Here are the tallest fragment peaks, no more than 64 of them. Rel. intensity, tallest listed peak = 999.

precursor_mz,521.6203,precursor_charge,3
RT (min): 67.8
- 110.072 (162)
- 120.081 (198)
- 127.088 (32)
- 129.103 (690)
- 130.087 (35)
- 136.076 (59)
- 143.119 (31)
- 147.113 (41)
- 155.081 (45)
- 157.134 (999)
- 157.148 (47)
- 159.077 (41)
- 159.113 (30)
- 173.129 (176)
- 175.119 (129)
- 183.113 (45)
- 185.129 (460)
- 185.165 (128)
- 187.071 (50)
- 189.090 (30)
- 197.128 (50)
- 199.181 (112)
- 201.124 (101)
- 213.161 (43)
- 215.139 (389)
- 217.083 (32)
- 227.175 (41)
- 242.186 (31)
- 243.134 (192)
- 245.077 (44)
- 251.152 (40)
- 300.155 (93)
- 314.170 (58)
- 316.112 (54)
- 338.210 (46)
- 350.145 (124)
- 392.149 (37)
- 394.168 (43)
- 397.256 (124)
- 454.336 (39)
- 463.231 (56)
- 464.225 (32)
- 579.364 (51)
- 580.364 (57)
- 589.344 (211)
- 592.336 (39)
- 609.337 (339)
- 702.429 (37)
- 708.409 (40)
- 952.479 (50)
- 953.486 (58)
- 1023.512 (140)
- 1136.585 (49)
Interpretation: ALEILADEVPDHLK - 0.99
Mods: none; Molecular formula: C70H115N17O23; Calculated mass: 1561.8352 Da; Cleavages seen: 8 of 13; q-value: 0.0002; Protein: Probable cell division protein WhiA (whiA, A0AAJ5VDP6); Precursor neutral mass: 1561.839 Da
Marked peaks:
110.072  Imm-H
129.103  y1-18
130.087  y1-17
147.113  y1
157.134  a2
185.129  b2
242.186  y2-18
300.155  int(LAD)
314.170  b3
316.112  int(ADE)
350.145  int(PDH)
397.256  y3
463.231  int(PDHL)
609.337  y5
708.409  y6
952.479  y8
953.486  y8 isotope
1023.512  y9

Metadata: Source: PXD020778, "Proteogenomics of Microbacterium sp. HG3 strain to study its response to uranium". Sample source (organism): Microbacterium sp. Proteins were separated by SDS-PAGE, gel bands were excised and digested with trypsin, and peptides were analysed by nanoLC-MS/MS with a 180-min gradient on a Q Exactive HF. The sample: strain: HG3. The digest was prepared with trypsin. Tandem mass spectra were obtained on Q Exactive HF.